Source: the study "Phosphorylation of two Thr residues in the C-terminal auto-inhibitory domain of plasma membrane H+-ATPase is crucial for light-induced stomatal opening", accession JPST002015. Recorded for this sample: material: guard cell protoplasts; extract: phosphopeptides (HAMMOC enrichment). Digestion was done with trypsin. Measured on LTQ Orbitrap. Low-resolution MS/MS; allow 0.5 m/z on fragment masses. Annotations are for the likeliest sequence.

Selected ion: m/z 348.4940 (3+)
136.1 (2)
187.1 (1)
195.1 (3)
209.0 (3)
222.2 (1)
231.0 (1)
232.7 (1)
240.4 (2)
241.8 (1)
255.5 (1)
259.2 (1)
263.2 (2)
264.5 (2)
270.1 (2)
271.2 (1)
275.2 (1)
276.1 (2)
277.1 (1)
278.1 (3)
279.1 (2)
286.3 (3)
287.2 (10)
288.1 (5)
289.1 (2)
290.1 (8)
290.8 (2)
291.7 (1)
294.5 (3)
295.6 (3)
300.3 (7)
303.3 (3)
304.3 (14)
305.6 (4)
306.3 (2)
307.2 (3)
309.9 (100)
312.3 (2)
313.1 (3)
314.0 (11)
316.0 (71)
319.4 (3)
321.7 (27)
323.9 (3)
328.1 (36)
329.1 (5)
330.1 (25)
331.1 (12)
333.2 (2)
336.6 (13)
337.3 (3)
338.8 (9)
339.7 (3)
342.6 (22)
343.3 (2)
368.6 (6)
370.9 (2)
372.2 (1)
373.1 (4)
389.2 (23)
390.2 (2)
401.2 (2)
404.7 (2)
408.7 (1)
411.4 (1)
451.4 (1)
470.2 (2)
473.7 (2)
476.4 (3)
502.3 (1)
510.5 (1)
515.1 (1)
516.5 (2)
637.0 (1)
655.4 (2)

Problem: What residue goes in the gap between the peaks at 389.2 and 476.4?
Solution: The gap comes to 87.2. The residue that fits is serine (S), residue mass 87.0.

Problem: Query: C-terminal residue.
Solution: Arginine, R.

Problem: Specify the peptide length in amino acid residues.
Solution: Residue count: 8.

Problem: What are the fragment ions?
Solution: 290.1 y2, 389.2 y3, 476.4 y4, 304.3 b2, 328.1 b5++, 321.7 y6-H3PO4++, 286.3 b2-H2O, 373.1 b3-H3PO4, 287.2 y5++ or b2-NH3, 316.0 precursor-H3PO4+++, 342.6 precursor-H2O+++, 390.2 y3 isotope

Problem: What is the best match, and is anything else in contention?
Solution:
#1 RFS[+79.9663]PSVDR 0.95